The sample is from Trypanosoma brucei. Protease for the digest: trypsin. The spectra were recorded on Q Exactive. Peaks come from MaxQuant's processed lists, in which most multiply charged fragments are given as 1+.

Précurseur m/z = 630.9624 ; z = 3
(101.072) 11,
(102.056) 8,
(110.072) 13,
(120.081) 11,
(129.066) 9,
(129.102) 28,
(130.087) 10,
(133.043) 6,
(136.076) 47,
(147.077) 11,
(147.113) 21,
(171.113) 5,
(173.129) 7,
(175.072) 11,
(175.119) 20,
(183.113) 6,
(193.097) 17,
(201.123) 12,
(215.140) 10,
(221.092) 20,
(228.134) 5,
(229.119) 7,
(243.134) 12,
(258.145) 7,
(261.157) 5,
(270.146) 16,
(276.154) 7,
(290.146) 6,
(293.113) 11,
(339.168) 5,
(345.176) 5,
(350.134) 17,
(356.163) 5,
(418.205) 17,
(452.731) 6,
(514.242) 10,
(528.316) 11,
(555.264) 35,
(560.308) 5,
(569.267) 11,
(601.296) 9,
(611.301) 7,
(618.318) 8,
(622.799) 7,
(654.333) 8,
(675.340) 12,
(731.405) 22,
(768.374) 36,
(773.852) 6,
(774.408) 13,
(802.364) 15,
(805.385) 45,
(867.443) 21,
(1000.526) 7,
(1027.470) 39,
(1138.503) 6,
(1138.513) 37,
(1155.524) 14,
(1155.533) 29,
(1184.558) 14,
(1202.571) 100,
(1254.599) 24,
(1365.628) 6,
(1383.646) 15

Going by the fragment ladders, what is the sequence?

Converting the precursor at m/z 630.9624 (3+) to neutral mass gives 1889.865 Da.

y ions read from the C-terminal end; the starting point is water plus a proton (19.018):
y1 175.119: +156.101 = R
y2 290.146: +115.027 = D
y3 418.205: +128.059 = Q
y4 555.264: +137.059 = H
y5 654.333: +99.069 = V
y6 768.374: +114.041 = N
y7 867.443: +99.069 = V
y8 1027.470: +160.027 = C(+57.02)
y9 1155.533: +128.063 = Q
y10 1254.599: +99.066 = V
y11 1383.646: +129.047 = E
Delta (MH+ - last y): 507.23 = an open gap

Stepping through the b ions from the N-terminus, beginning from a proton (1.007):
b2 175.072: +174.065 = possibly S + S
b4 345.176: +170.104 = a mass that would fit A + V, or G + L/I

From b 345.176, y 1383.646 and the neutral mass: 163.06 = Y

So far the sequence reads {174.065}{170.104}YEVQC[Carbamidomethyl]VNVHQDR, with masses in place of the unread parts.

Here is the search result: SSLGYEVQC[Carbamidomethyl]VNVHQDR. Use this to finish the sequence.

174.065: SS, 174.064 by calculation
170.104: LG, 170.106 by calculation
Peptide mass: 1889.869 Da (calculated).

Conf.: 99%
Assignments: 175.119 is y1 +R | 290.146 is y2 +D | 418.205 is y3 +Q | 555.264 is y4 +H | 654.333 is y5 +V | 768.374 is y6 +N | 867.443 is y7 +V | 1027.470 is y8 +C[Carbamidomethyl] | 514.242 is y8^2+ | 1155.533 is y9 +Q | 1254.599 is y10 +V | 1383.646 is y11 +E | 773.852 is y12^2+ +Y | 802.364 is y13^2+ +G | 175.072 is b2 +SS | 345.176 is b4 +LG | 1138.503 is y9-NH3 | 569.267 is y9-H2O^2+ | 1365.628 is y11-H2O | 270.146 is b3-H2O | 147.077 is a2 | 171.113 is int LG | 173.129 is int SL-CO | 183.113 is int SL-H2O | 193.097 is int GY-CO | 201.123 is int SL | 221.092 is int GY | 228.134 is int VQ | 229.119 is int EV | 258.145 is int SLG | 293.113 is int YE | 350.134 is int GYE | 101.072 is imm(Q) | 102.056 is imm(E) | 110.072 is imm(H) | 133.043 is imm(C(cam)) | 136.076 is imm(Y)